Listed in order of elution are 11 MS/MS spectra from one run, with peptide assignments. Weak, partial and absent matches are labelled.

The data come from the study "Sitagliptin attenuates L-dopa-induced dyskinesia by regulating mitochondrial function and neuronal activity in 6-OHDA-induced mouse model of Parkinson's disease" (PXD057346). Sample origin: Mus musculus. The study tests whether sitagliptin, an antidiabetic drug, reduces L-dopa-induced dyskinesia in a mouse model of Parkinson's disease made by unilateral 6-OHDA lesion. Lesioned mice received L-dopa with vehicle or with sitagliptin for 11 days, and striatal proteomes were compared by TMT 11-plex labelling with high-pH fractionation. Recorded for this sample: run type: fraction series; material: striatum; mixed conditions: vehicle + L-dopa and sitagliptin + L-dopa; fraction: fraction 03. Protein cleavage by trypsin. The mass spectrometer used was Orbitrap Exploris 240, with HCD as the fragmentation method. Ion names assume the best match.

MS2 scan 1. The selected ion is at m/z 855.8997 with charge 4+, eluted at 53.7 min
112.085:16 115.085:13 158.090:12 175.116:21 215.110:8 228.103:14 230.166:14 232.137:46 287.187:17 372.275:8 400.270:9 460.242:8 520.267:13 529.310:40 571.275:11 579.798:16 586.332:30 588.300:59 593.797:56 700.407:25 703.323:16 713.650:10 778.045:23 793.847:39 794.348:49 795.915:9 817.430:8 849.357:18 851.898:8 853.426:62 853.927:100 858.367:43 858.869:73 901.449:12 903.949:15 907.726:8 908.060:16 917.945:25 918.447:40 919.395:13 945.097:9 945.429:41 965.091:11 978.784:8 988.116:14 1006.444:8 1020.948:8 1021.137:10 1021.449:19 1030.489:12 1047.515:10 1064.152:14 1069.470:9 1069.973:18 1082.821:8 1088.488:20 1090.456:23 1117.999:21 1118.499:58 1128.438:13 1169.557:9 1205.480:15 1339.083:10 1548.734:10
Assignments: y1+ +R (175.12); y2+ +G (232.14); y4+ +VE (460.24); y5+ +Q (588.30); y6+ +D (703.32); y8+ +SE (919.40); y10+ +GN (1090.46); y11+ +D (1205.48); y14++ +PQR (793.85); y15++ +E (858.37); y18++ +PLD (1020.95); y19++ +P (1069.47); y20++ +P (1118.00); b1+ +[+229.1629]-G (287.19); b2+ +L (400.27); b3+ +E (529.31); b4+ +G (586.33); b6+ +PW[+31.9898] (901.45); b7+ +E (1030.49); b8++ +R (593.80); b12++ (795.92); b13++ +D (853.43); b14++ +E (917.95); b23+++ (945.10); b27+++ (1082.82); y1-NH3+ (158.09); y2-NH3+ (215.11); y5-NH3+ (571.28); y15-H2O++ (849.36); b8-NH3+ (1169.56); a2+ (372.28); internal PPPLD (520.27); imm(R-NH3) (112.09); whole tag (230.17); y14++ isotope (794.35); b13++ isotope (853.93); y15++ isotope (858.87); b14++ isotope (918.45); y18++ isotope (1021.45); y19++ isotope (1069.97)
Assignment: [+229.1629]-GLEGPW[+31.9898]ERPPPLDEPQRDGNSEDQVEGR 90%

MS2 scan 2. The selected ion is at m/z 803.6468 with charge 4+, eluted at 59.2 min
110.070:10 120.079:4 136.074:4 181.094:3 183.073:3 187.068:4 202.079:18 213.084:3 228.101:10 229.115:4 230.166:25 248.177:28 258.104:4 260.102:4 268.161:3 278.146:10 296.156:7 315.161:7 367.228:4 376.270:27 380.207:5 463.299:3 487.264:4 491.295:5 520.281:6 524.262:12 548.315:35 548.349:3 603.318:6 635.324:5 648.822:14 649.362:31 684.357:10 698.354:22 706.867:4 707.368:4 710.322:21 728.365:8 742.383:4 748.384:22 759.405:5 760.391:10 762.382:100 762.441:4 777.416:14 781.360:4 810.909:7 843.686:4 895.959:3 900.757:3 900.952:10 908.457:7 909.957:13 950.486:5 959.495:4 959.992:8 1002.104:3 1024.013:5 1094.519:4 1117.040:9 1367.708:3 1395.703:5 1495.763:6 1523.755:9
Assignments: y1+ +K[+229.1629] (376.27); y2+ +D (491.30); y3+ +G (548.32); y4+ +T (649.36); y5+ +Q (777.42); y6+ +M (908.46); y8+ +N[+0.9840]A (1094.52); b2+ +[+229.1629]-QE (487.26); b7++ (520.28); b9++ +PC[+57.0215] (648.82); b10+ +V (1395.70); b10++ (698.35); b11+ +Q (1523.76); b11++ (762.38); b12++ +P (810.91); b14++ +PT (909.96); b15++ +V (959.50); b16++ +E (1024.01); b18++ +AN[+0.9840] (1117.04); y5-H2O+ (759.41); y5-NH3+ (760.39); y5-H2O++ (380.21); b14-H2O++ (900.95); b15-H2O++ (950.49); a10+ (1367.71); a11+ (1495.76); internal AN[+0.9840] (187.07); internal EV (229.12); internal AN[+0.9840]A (258.10); internal C[+57.0215]V (260.10); internal PPT-H2O (278.15); internal PPT (296.16); internal PPTVE (524.26); whole tag (230.17); b15++ isotope (959.99)
Assignment: [+229.1629]-QEVREPAPC[+57.0215]VQPPTVEAN[+0.9840]AMQTGDK[+229.1629] 90%

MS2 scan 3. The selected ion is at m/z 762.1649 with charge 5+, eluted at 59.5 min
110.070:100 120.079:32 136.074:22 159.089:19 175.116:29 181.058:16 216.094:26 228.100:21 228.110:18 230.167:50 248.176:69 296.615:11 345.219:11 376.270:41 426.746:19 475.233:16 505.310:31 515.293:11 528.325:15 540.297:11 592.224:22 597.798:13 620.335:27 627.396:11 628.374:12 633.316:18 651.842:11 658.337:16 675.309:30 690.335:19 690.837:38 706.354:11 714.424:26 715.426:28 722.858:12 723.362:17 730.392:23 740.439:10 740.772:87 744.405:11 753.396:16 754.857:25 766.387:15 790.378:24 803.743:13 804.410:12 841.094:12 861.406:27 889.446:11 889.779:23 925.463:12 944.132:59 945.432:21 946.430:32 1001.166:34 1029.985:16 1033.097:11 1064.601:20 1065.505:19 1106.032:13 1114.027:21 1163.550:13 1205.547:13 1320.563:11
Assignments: y1+ +R (175.12); y3+ +YH (475.23); y5+ +AE (675.31); y7+ +SV (861.41); y18++ (1029.99); y19++ +A (1065.51); y20++ +P (1114.03); b6++ (597.80); b7++ +A (633.32); b8++ +N (690.34); b9++ +E (754.86); b10++ +A (790.38); y22-NH3++ (1205.55); imm(H) (110.07); imm(Y) (136.07); imm(W) (159.09); whole tag (230.17); b8++ isotope (690.84)
Assignment: [+229.1629]-K[+229.1629]M[+15.9949]DESEANEAPAGEAAAREWEVVSVAEYHR as its M+1 isotope 90%

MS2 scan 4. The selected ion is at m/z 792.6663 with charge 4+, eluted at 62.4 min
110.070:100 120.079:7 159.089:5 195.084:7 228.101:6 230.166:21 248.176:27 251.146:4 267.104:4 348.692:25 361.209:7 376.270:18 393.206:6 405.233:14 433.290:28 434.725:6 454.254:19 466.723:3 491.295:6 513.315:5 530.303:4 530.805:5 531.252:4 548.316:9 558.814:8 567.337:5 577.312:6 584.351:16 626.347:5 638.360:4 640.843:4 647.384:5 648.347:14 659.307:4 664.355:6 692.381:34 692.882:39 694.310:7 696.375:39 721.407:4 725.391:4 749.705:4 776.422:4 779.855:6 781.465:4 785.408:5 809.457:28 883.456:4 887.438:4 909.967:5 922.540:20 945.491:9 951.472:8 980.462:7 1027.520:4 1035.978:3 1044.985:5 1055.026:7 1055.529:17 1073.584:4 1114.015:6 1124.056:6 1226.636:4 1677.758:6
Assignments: y1+ +K[+229.1629] (376.27); y2+ +G (433.29); y3+ +N[+0.9840] (548.32); y4+ +V (647.38); y5+ +E (776.42); y8+ +PTV (1073.58); y11++ +GPR (692.38); y13++ +AD (785.41); y18++ (1055.03); b2+ +[+229.1629]-SH (454.25); b3+ +I (567.34); b4+ +E (696.38); b4++ (348.69); b5+ +I (809.46); b5++ (405.23); b6+ +I (922.54); b7++ +H (530.30); b8++ +G (558.81); a5+ (781.47); internal HG (195.08); internal HI (251.15); imm(H) (110.07); imm(F) (120.08); whole tag (230.17); b7++ isotope (530.81); y11++ isotope (692.88); y18++ isotope (1055.53)
Assignment: [+229.1629]-SHIEIIHGYATFADGPRPTVEVN[+0.9840]GK[+229.1629] 99%

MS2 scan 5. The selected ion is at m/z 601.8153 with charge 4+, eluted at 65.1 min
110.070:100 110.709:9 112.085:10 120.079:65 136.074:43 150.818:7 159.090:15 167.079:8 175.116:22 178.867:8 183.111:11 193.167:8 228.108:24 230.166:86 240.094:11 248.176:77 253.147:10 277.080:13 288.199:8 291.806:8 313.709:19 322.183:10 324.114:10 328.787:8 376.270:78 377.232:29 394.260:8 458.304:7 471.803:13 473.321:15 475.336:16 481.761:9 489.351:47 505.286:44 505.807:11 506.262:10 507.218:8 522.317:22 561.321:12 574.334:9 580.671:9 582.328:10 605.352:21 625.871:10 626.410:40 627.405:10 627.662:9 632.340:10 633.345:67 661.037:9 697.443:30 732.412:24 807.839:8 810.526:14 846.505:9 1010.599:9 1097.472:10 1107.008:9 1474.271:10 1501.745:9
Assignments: y1+ +K[+229.1629] (376.27); y2+ +L (489.35); y3+ +H (626.41); y3++ (313.71); y4+ +A (697.44); y5+ +I (810.53); y7+ +AE (1010.60); y7++ (505.81); b1+ +[+229.1629]-F (377.23); b2+ +Q (505.29); b3+ +Q (633.35); b4+ +V (732.41); y8-H2O++ (561.32); a3+ (605.35); internal M[+15.9949]E (277.08); internal IAH (322.18); imm(H) (110.07); imm(F) (120.08); whole tag (230.17)
Assignment: [+229.1629]-FQQVQEQM[+15.9949]EAEIAHLK[+229.1629] as its M+1 isotope 98%

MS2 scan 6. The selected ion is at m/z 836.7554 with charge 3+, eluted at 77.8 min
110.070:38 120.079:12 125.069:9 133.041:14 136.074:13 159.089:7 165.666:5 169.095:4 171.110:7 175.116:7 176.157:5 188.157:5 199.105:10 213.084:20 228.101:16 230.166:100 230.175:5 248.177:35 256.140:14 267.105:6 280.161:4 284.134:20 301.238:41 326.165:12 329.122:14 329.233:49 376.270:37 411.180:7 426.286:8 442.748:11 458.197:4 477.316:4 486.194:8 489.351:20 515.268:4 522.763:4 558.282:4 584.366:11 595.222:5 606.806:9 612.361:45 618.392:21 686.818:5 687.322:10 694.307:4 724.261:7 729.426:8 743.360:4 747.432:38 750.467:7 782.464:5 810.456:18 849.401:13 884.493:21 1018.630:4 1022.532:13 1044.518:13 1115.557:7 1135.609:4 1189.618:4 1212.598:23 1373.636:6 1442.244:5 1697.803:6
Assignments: y1+ +K[+229.1629] (376.27); y2+ +I (489.35); y3+ +E (618.39); y4+ +E (747.43); y5+ +H (884.49); y5++ (442.75); y6+ +C[+57.0215] (1044.52); y6++ (522.76); y7+ +A (1115.56); y7++ (558.28); y8+ +P (1212.60); y8++ (606.81); y9++ +C[+57.0215] (686.82); y10++ +L (743.36); y12+ +PD (1697.80); y12++ (849.40); b1+ +[+229.1629]-V (329.23); b2+ +P (426.29); b3+ +W (612.36); b5+ +PT (810.46); b7+ +PD (1022.53); b8+ +L (1135.61); y4-H2O+ (729.43); a1+ (301.24); a3+ (584.37); a5+ (782.46); internal PA (169.10); internal PT-CO (171.11); internal PT (199.11); internal PD (213.08); internal PW-CO (256.14); internal HE (267.11); internal PW (284.13); internal PDL (326.17); internal C[+57.0215]PA (329.12); internal PTPD (411.18); internal PDLC[+57.0215] (486.19); internal PAC[+57.0215]HE (595.22); internal PWPTPD (694.31); internal PAC[+57.0215]HEE (724.26); imm(H) (110.07); imm(C(cam)) (133.04); imm(W) (159.09); whole tag (230.17); y9++ isotope (687.32)
Assignment: [+229.1629]-VPWPTPDLC[+57.0215]PAC[+57.0215]HEEIK[+229.1629] as its M+1 isotope 99%

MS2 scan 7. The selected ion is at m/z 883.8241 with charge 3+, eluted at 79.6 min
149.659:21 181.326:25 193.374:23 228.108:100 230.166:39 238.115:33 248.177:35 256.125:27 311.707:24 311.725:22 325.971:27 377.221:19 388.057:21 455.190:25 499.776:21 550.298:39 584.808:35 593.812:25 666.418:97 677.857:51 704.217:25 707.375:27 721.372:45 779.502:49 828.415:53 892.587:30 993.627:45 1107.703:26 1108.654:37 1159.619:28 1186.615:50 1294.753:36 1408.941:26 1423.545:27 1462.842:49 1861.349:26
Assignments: y6+ (666.42); y7+ +L (779.50); y8+ +L (892.59); y9+ +T (993.63); y10+ +D (1108.65); y12+ +SV (1294.75); y14+ +PA (1462.84); b8++ (499.78); b9++ +T (550.30); b10+ +S (1186.62); b10++ (593.81); b12++ +PA (677.86); b13++ +S (721.37); b15++ +VD (828.42); b10-H2O++ (584.81); internal SPA-H2O (238.12); internal SPA (256.13); whole tag (230.17)
Assignment: [+229.1629]-ARPAAQSSTSPASVDTLLPALPLR as its M+1 isotope 90%

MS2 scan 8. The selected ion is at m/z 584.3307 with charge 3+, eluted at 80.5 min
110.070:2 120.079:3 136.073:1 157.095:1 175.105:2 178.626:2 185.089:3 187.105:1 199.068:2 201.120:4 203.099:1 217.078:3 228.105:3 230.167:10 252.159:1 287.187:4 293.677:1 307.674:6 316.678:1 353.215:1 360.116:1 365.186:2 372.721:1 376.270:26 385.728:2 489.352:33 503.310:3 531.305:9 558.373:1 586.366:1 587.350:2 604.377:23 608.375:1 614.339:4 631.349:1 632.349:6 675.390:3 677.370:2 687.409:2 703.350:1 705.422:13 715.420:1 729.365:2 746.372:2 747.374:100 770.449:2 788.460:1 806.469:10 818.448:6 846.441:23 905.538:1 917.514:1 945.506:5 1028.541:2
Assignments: y1+ +K[+229.1629] (376.27); y2+ +L (489.35); y3+ +N[+0.9840] (604.38); y4+ +T (705.42); y4++ (353.22); y5+ +T (806.47); y6+ +V (905.54); b1+ +[+229.1629]-G (287.19); b3+ +PF (531.31); b4+ +T (632.35); b5+ +D (747.37); b6+ +V (846.44); b7+ +V (945.51); y3-H2O+ (586.37); y3-NH3+ (587.35); y4-H2O+ (687.41); y5-H2O+ (788.46); b4-H2O+ (614.34); b5-H2O+ (729.37); b8-H2O+ (1028.54); a3+ (503.31); a6+ (818.45); a7+ (917.51); internal TT-CO (175.11); internal TT-H2O (185.09); internal TD-H2O (199.07); internal VT (201.12); internal TT (203.10); internal TD (217.08); imm(F) (120.08); whole tag (230.17)
Assignment: [+229.1629]-GPFTDVVTTN[+0.9840]LK[+229.1629] 99%

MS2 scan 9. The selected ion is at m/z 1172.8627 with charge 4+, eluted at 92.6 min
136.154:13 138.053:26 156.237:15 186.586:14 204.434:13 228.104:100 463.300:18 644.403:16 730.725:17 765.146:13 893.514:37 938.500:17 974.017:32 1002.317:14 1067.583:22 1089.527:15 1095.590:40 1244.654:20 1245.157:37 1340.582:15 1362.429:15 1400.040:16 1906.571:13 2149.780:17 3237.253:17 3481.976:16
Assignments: y2+ +SK[+229.1629] (463.30); y6+ (893.51); y8+ +SS (1067.58); b5++ (644.40); b10++ (938.50); b11++ +A (974.02); b16++ (1244.65); b16++ isotope (1245.16)
Assignment: [+229.1629]-K[+229.1629]K[+229.1629]LDDQSEDEALELEGPLIM[+15.9949]PGSGSIYSSPGLYSK[+229.1629] as its M+2 isotope 45%; alternatively [+229.1629]-K[+229.1629]K[+229.1629]LDDQSEDEALELEGPLIMP[+15.9949]GSGSIYSSPGLYSK[+229.1629] as its M+2 isotope 15%; alternatively anything else 40%

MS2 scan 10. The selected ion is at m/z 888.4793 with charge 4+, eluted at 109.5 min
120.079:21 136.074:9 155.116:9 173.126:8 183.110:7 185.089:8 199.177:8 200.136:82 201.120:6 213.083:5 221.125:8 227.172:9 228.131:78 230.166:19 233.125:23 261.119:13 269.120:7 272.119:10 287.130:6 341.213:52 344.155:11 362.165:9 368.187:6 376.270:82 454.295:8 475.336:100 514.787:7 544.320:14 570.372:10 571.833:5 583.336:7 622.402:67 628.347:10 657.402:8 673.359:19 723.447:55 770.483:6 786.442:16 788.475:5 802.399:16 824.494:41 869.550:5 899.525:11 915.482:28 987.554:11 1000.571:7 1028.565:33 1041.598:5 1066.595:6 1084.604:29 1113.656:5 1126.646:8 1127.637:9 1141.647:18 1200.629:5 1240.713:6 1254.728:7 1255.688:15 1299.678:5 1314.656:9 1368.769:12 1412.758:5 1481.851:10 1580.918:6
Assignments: y1+ +K[+229.1629] (376.27); y2+ +V (475.34); y3+ +F (622.40); y4+ +T (723.45); y5+ +T (824.49); y6+ +Y (987.55); y7+ +P (1084.60); y9+ +DD (1314.66); b2+ +NI (228.13); b3+ +I (341.21); b4+ +L (454.30); b5+ +E (583.34); b8+ +EGK[+229.1629] (1126.65); b9+ +E (1255.69); b9++ (628.35); b10+ +I (1368.77); b11+ +L (1481.85); b12+ +V (1580.92); y7-H2O+ (1066.60); a2+ (200.14); internal TV-CO (173.13); internal TV-H2O (183.11); internal DP-CO (185.09); internal II-CO (199.18); internal TV (201.12); internal DP (213.08); internal II (227.17); internal PY-CO (233.13); internal PY (261.12); internal GQT-H2O (269.12); internal VGD (272.12); internal GQT (287.13); internal PYT-H2O (344.16); internal PYT (362.17); internal EGK[+229.1629] (544.32); internal GK[+229.1629]EI (657.40); internal EEGK[+229.1629] (673.36); imm(F) (120.08); imm(Y) (136.07); whole tag (230.17)
Assignment: NIILEEGK[+229.1629]EILVGDVGQTVDDPYTTFVK[+229.1629] 99%

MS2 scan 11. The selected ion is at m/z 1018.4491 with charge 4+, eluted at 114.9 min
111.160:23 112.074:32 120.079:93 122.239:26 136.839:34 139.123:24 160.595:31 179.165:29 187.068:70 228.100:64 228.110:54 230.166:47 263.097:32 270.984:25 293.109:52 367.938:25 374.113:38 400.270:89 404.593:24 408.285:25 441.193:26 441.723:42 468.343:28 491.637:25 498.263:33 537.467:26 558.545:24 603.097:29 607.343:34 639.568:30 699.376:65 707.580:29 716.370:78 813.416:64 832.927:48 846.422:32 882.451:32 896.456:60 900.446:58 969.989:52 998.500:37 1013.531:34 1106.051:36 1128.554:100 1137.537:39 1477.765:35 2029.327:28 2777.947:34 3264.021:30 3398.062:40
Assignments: b2+ +[+229.1629]-GL (400.27); b5+ +PSN[+0.9840] (699.38); b6+ +N (813.42); b7+ +S (900.45); b8+ +L (1013.53); b9+ +D (1128.55); y2-H2O+ (187.07); internal DEE (374.11); internal EVPD (441.19); imm(F) (120.08); whole tag (230.17)
Assignment: [+229.1629]-GLPSN[+0.9840]NSLDFLDEEYEVPDLDGTRAPVN[+0.9840]GC[+57.0215]C[+57.0215]SLEG 55%; alternatively anything else 45%